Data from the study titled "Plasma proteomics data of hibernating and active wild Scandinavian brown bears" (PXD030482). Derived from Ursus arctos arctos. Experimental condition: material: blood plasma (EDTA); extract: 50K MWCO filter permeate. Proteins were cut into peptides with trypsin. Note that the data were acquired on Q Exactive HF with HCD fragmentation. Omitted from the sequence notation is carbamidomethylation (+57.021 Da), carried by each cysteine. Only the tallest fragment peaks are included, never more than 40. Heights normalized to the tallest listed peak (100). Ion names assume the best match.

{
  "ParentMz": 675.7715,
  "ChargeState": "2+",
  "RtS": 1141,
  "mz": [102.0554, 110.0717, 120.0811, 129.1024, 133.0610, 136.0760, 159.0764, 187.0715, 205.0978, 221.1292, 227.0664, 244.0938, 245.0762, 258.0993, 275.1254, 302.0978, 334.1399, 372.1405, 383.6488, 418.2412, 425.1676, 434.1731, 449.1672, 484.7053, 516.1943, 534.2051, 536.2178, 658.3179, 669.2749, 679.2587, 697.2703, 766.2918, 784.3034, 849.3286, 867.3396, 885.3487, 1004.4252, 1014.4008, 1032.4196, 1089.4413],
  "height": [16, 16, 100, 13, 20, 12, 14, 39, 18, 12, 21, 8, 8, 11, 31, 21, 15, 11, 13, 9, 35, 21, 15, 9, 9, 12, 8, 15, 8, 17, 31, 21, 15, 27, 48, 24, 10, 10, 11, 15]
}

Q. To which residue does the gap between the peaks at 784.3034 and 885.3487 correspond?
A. The spacing comes out at 101.0453. That corresponds to threonine (T), residue mass 101.0477.

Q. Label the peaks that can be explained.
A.
- 133.0610: y1
- 275.1254: b2
- 534.2051: b5
- 697.2703: b6
- 784.3034: b7
- 885.3487: b8
- 1032.4196: b9
- 1089.4413: b10
- 244.0938: y2-H2O
- 245.0762: y2-NH3
- 302.0978: y3-NH3
- 449.1672: y4-NH3
- 372.1405: b3-H2O
- 516.1943: b5-H2O
- 679.2587: b6-H2O
- 766.2918: b7-H2O
- 383.6488: b7-H2O 2+
- 867.3396: b8-H2O
- 434.1731: b8-H2O 2+
- 1014.4008: b9-H2O
- 536.2178: b10-H2O 2+
- 669.2749: a6
- 1004.4252: a9
- 159.0764: internal-GE-CO
- 187.0715: internal-GE
- 205.0978: internal-FG
- 334.1399: internal-FGE
- 102.0554: Imm-E
- 110.0717: Imm-H
- 120.0811: Imm-F
- 136.0760: Imm-Y

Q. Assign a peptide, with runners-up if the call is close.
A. HHDGSYSTFGEN
Probability: 0.99

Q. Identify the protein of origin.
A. Alpha-2-macroglobulin (A2M, A0A452R4E0, Ursus americanus), residues 1026 to 1037 (shared; other genes: 2).

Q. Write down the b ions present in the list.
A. b2, b5, b6, b7, b8, b9 and b10.

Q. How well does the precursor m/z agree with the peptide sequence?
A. The expected m/z is 675.7709, making the error +0.9 ppm.

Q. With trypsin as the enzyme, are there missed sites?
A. Zero.